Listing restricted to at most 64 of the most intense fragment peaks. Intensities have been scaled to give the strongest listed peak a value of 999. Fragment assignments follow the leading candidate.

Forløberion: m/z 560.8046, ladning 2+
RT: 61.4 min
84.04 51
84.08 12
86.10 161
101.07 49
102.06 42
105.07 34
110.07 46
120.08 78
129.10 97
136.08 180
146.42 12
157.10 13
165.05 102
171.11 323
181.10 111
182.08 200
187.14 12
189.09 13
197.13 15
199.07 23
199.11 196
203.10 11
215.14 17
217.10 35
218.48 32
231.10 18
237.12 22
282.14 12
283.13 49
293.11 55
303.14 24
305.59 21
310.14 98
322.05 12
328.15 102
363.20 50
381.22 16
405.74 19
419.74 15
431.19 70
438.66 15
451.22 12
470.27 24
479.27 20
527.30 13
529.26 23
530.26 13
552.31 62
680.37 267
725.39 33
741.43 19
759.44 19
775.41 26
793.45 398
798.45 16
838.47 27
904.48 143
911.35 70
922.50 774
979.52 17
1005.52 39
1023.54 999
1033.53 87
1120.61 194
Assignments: Imm-E-H2O at 84.04, Imm-L/I at 86.10, Imm-Q at 101.07, Imm-E at 102.06, Imm-Y at 136.08, a(2) at 171.11, b(2)-H2O at 181.10, y(1) at 182.08, int. LT-CO at 187.14, int. LT-H2O at 197.13, b(2) at 199.11, int. TE-CO at 203.10, int. LT at 215.14, int. TE at 231.10, y(2) at 283.13, b(3)-H2O at 310.14, b(3) at 328.15, b(6) 2+ at 363.20, b(7) 2+ at 419.74, b(8) 2+ at 470.27, y(4) at 552.31, y(5) at 680.37, b(6) at 725.39, y(6) at 793.45, b(7) at 838.47, y(7)-H2O at 904.48, y(7) at 922.50, y(8)-H2O at 1005.52, y(8) at 1023.54
Peptide call: PTEIQRLTY [99%]
Molecular formula: C50H81N13O16; Theoretical neutral mass: 1119.5924 Da; Matched intensity: 78%; Bonds covered: 8 of 8; Neutral mass: 1119.595 Da; Residues the ladder does not order: none

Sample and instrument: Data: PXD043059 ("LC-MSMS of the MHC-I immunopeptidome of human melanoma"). The sample was taken from Homo sapiens. The sample: extract: MHC class I immunoprecipitated peptides. Note that the peptides were measured with no protease digestion. Instrument = orbitrap.